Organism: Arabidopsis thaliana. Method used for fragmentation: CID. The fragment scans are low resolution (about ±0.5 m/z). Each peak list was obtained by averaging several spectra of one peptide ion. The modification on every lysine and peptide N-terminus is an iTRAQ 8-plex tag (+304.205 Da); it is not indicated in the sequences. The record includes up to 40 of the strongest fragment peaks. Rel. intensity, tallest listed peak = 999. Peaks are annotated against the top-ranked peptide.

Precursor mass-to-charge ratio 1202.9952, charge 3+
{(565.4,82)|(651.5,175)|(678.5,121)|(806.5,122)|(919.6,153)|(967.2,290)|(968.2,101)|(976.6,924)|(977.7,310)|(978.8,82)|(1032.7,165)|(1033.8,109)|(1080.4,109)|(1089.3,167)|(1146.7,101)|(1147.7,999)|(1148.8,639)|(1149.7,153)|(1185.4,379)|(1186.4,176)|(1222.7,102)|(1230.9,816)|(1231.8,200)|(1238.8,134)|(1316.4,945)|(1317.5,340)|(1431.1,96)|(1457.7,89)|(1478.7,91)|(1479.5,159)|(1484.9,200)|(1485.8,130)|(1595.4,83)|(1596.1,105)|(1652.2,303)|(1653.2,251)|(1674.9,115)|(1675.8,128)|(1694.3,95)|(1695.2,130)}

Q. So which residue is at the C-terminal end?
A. It is lysine (K).

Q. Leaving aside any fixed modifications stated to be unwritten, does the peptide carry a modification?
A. No, nothing to report.

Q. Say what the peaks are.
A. 651.5 -> y3 +VTK; 976.6 -> y6 +PLD; 1238.8 -> y8 +FD; 967.2 -> y11 2+ +KFD; 1089.3 -> y13 2+ +ED; 1146.7 -> y14 2+ +D; 1230.9 -> y16 2+ +PA; 1595.4 -> y22 2+; 565.4 -> b2 +LF; 678.5 -> b3 +I; 806.5 -> b4 +Q; 919.6 -> b5 +I; 1032.7 -> b6 +I; 1147.7 -> b7 +D; 1674.9 -> b12; 1185.4 -> b15 2+ +KFD; 1316.4 -> b17 2+ +FD; 1478.7 -> b20 2+ +PLD; 977.7 -> y6 isotope; 1033.8 -> b6 isotope; 1148.8 -> b7 isotope; 1675.8 -> b12 isotope

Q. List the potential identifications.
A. LFIQIIDPADEDKFDFDPLDVTK
Estimated confidence: 99%

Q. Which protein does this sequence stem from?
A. Catalase-2 (CAT2, P25819), residues 269 to 291.

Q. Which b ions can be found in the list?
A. b2, b3, b4, b5, b6, b7, b12, b15, b17 and b20.

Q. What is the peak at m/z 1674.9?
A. For m/z 1674.9, the assignment is b12: the first 12 residues (LFIQIIDPADED), charge 1+.